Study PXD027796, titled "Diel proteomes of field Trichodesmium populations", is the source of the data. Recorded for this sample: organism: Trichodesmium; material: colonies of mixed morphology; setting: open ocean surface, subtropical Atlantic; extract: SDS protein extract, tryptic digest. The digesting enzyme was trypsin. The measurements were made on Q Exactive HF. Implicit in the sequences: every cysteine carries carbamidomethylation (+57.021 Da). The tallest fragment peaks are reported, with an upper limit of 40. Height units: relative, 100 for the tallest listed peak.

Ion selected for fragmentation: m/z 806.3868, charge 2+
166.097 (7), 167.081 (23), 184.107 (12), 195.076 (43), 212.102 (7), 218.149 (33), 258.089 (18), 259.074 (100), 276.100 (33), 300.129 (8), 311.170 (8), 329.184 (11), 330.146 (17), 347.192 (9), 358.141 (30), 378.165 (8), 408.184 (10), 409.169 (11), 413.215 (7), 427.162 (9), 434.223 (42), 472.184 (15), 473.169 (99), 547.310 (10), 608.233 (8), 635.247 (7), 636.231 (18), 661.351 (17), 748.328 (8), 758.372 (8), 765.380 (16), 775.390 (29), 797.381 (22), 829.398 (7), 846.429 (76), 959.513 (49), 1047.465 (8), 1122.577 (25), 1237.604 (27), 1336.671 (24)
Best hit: QM(+15.99)VDYLANNLSEAK - 0.99
Modified residues: oxidation on M2 | Monoisotopic mass: 1610.7610 Da | Bond coverage: 11 of 13 | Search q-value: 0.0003 | Precursor neutral mass: 1610.759 Da
Marked peaks: y2 = 218.149 | y3 = 347.192 | y4 = 434.223 | y5 = 547.310 | y6 = 661.351 | y7 = 775.390 | y8 = 846.429 | y9 = 959.513 | y10 = 1122.577 | y11 = 1237.604 | y12 = 1336.671 | b2 = 276.100 | y3-H2O = 329.184 | y7-NH3 = 758.372 | y8-NH3 = 829.398 | b2-CH4SO = 212.102 | b2-H2O = 258.089 | b2-NH3 = 259.074 | b3-CH4SO = 311.170 | b3-NH3 = 358.141 | b4-H2O = 472.184 | b4-NH3 = 473.169 | b5-H2O = 635.247 | b5-NH3 = 636.231 | b6-H2O = 748.328 | prec-H2O++ = 797.381 | ANN internal = 300.129 | VDY internal = 378.165 | LANN internal = 413.215